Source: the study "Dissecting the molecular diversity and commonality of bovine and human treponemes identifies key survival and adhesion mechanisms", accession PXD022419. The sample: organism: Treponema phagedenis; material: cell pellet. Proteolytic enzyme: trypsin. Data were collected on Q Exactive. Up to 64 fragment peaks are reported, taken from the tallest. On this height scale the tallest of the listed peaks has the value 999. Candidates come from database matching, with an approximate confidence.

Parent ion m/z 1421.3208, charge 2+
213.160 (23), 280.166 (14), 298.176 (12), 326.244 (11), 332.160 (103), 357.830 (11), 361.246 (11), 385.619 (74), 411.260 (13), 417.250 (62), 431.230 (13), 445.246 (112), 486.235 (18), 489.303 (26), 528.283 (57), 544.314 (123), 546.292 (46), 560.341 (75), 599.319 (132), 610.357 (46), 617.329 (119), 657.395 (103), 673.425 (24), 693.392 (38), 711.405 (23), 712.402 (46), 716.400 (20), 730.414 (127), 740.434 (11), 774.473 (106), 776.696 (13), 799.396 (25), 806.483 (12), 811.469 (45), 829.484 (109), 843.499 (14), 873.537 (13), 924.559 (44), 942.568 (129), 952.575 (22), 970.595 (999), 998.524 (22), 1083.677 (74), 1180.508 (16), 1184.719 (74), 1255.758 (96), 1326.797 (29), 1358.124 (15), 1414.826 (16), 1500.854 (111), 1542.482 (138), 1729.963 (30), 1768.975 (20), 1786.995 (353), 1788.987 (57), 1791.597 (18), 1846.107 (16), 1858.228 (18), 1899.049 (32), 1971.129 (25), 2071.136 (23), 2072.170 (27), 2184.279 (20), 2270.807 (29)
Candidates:
1. VLIPAYLTAIGTQSSAATIPVTLAQTIK, probability 0.99
PTMs: none
Formula: C130H221N31O39
Calculated monoisotopic mass: 2840.6263 Da
Precursor error: +0.3 ppm
Matched intensity: 67%
Backbone bonds with an ion: 20 of 27
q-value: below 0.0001
Measured neutral mass: 2840.627 Da
Order not shown by the fragments: V1-L2, P4-Y6, T12-Q13, T26-K28
Ion assignments: 970.595 [y9] | 1786.995 [y18] | 942.568 [b9] | 617.329 [int. PAYLTA] | 445.246 [int. IPAY] | 1500.854 [y15] | 774.473 [y7] | 332.160 [int. PAY] | 657.395 [b6] | 1255.758 [y12] | 560.341 [y5] | 1184.719 [y11] | 1083.677 [y10] | 546.292 [int. PAYLT] | 610.357 [int. PVTLAQ] | 924.559 [b9-H2O] | 1729.963 [y17] | 1326.797 [y13] | 2072.170 [y21] | 489.303 [y4] | 1971.129 [y20] | 673.425 [y6] | 213.160 [b2] | 952.575 [y9-H2O] | 1768.975 [y18-H2O] | 280.166 [int. PVT-H2O] | 411.260 [int. TIPV] | 873.537 [y8] | 298.176 [int. PVT] | 326.244 [b3] | 361.246 [y3]